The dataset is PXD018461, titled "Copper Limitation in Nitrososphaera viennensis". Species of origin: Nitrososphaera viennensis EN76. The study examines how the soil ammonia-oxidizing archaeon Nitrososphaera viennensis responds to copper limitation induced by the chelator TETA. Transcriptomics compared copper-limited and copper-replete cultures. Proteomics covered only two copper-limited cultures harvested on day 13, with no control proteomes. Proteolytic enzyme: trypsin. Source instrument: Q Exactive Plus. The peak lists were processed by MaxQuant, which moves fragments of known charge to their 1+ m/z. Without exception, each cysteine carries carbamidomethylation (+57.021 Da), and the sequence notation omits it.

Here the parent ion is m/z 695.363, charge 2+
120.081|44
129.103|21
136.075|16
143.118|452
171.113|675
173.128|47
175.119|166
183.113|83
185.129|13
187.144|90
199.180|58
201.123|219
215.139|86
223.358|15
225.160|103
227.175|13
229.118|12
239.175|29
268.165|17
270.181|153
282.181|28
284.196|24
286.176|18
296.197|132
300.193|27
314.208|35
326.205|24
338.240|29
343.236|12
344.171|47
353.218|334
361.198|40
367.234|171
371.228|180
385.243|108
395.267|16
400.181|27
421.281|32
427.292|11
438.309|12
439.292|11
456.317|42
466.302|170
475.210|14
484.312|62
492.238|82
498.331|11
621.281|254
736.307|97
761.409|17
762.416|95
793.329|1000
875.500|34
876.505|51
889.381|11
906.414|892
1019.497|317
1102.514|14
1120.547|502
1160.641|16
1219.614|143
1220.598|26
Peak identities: 175.119: y_1, 361.198: y_2, 492.238: y_3, 621.281: y_4, 736.307: y_5, 793.329: y_6, 906.414: y_7, 1019.497: y_8, 1120.547: y_9, 1219.614: y_10, 171.113: b_2, 270.181: b_3, 371.228: b_4, 484.312: b_5, 344.171: y_2-NH3, 475.210: y_3-NH3, 889.381: y_7-NH3, 353.218: b_4-H2O, 466.302: b_5-H2O, 143.118: a_2, 343.236: a_4, 456.317: a_5, 173.128: int. VT-CO, 183.113: int. VT-H2O, 187.144: int. TL-CO, 199.180: int. LI-CO, 201.123: int. VT, 215.139: int. TL, 227.175: int. LI, 282.181: int. VVT-H2O, 284.196: int. LIG, 296.197: int. VTL-H2O, 300.193: int. VVT, 314.208: int. VTL, 385.243: int. TLIG, 427.292: int. VTLI
Matches:
#1 AVVTLIGDEMWR: 99%
Elemental formula: C62H100N16O18S; Cleavages seen: 10 of 11; Protein match: Putative aspartokinase (NVIE_021110, A0A060HLL3); Residues: 405-416; Species: Nitrososphaera viennensis; Stretches of unproven order: A1-V2